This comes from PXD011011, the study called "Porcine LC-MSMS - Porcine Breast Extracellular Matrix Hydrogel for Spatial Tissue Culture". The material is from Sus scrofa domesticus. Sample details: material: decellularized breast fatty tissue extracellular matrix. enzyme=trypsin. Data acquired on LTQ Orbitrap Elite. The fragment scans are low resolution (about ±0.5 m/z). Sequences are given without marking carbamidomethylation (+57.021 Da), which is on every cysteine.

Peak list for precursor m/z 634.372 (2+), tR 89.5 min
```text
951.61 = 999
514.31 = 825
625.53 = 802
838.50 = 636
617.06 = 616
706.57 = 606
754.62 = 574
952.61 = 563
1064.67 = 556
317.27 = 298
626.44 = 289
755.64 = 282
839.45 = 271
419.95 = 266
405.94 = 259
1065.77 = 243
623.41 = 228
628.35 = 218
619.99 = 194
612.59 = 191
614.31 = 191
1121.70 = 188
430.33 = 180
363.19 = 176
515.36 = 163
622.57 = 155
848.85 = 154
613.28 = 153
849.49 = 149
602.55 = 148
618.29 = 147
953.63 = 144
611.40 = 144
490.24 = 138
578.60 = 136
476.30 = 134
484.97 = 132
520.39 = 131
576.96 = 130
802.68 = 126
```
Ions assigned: 317.27 (y3); 430.33 (y4); 754.62 (y7); 514.31 (b4); 628.35 (b5); 363.19 (b6++); 838.50 (b7); 419.95 (b7++); 951.61 (b8); 476.30 (b8++); 1064.67 (b9); 1121.70 (b10); 611.40 (b5-NH3); 625.53 (p-H2O++); 515.36 (b4 13C); 755.64 (y7 13C); 839.45 (b7 13C); 952.61 (b8 13C); 1065.77 (b9 13C)
Proposed peptide: RLEDNPIILGK (0.99)
Monoisotopic mass: 1266.7296 Da | Bonds covered: 7 of 10 | Protein: Mimecan (OGN, A0A8D0X3E2) | Residues: 271-281 | Protein's organism: Sus scrofa | Neutral mass: 1266.729 Da | Specificity: one end was not made by the enzyme | Order taken from the database: R1-D4